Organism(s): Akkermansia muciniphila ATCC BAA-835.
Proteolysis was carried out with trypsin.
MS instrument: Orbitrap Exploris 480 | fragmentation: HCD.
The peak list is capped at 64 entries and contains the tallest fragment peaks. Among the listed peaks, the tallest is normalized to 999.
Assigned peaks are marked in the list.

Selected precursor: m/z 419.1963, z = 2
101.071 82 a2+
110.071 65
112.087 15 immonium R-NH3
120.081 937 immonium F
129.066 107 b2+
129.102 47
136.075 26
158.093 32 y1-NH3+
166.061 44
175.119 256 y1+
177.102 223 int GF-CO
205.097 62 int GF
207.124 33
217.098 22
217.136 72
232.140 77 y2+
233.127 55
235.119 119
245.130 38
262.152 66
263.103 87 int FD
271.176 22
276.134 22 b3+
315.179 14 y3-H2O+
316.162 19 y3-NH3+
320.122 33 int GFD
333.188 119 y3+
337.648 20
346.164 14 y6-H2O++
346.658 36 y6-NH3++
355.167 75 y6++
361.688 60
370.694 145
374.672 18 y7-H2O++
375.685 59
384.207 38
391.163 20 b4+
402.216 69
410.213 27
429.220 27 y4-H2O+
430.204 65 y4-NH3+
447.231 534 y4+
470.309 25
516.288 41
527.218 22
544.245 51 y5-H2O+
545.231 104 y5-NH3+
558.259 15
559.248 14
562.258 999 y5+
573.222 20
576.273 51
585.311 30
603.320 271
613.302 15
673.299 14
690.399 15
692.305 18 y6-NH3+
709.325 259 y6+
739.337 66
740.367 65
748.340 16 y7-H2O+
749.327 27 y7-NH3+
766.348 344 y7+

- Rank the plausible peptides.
  AGFDNTGR, probability 0.99

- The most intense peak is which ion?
  The peak at m/z 562.258 is assigned to y5+, which represents the last 5 residues (DNTGR), charge 1+.

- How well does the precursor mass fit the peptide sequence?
  The deviation from the calculated m/z of 419.1961 is +0.4 ppm.